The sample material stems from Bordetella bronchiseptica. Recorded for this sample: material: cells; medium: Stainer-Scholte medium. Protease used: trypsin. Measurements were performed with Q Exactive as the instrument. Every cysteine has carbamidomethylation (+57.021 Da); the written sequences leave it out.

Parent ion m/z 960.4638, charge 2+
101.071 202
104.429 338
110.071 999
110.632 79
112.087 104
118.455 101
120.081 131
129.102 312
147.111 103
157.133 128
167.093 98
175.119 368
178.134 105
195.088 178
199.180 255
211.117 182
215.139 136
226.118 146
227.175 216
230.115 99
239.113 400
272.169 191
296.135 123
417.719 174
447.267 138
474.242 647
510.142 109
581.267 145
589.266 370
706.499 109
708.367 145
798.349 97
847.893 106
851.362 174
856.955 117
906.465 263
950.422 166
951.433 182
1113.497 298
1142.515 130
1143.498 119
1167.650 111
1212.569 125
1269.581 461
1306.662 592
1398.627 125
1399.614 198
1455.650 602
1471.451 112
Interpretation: IITHGEGVYVFDDQGNR
Estimated confidence: secure
Cleavages seen: 11 of 16
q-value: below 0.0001
Neutral mass: 1918.913 Da
Identified fragments: 101.07 is imm. Q | 110.07 is imm. H | 112.09 is imm. R-NH3 | 120.08 is imm. F | 167.09 is HG-CO internal | 175.12 is y1 | 195.09 is HG internal | 199.18 is a2 | 211.12 is TH-CO internal | 215.14 is IT internal | 227.18 is b2 | 239.11 is TH internal | 296.14 is THG internal | 447.27 is b4-H2O | 474.24 is y4 | 589.27 is y5 | 708.37 is b7 | 851.36 is y7 | 950.42 is y8 | 951.43 is y8 isotope | 1113.50 is y9 | 1212.57 is y10 | 1269.58 is y11 | 1398.63 is y12 | 1455.65 is y13